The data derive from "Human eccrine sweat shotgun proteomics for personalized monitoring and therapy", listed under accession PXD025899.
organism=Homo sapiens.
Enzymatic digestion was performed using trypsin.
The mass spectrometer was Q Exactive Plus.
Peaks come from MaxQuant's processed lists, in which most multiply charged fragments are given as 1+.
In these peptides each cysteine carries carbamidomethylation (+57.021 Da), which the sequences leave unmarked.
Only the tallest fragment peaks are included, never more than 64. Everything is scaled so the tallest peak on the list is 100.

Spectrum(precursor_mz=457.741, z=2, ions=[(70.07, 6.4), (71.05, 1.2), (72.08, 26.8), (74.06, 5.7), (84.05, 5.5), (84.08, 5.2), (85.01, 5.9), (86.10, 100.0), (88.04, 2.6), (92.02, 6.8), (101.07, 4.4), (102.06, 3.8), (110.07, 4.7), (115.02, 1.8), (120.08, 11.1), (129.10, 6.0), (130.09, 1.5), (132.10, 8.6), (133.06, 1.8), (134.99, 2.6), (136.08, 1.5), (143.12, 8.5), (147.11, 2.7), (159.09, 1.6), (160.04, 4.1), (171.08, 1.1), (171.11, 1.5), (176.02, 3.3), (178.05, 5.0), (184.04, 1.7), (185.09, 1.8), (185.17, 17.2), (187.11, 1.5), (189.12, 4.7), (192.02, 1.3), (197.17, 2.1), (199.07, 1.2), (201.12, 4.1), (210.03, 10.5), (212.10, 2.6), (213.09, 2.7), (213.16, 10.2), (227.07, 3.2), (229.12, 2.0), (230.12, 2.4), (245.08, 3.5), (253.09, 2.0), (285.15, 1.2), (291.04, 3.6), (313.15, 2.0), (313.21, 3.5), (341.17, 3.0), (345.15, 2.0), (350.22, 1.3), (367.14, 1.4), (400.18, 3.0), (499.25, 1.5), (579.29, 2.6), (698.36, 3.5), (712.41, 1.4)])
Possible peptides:
#1 VIHDNFGI (0.55)
Neutral mass: 913.467 Da
Ions assigned: 72.08 imm V, 86.10 imm L/I, 88.04 imm D, 110.07 imm H, 120.08 imm F, 132.10 y1, 171.11 y2-18, 185.17 a2, 189.12 y2, 213.16 b2, 253.09 int(HD), 350.22 b3, 367.14 int(HDN), 579.29 b5